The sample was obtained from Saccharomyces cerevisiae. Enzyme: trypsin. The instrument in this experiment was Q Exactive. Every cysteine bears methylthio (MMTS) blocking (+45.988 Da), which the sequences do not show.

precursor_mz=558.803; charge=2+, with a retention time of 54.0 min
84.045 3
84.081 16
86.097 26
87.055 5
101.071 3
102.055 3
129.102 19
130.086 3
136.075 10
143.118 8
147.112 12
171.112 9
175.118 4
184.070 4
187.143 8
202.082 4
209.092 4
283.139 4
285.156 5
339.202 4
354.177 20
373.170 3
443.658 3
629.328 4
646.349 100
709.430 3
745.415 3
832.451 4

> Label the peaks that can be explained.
{"y1": 175.118, "y6": 646.349, "y7": 745.415, "y8": 832.451, "b2": 171.112, "b3": 285.156, "y6-NH3": 629.328, "b4-H2O": 354.177, "a2": 143.118, "internal-NS-H2O": 184.070, "internal-NS": 202.082, "internal-PSST": 373.170, "imm. L/I": 86.097, "imm. N": 87.055}

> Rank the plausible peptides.
GLNSVPSSTVR
Match probability: 99%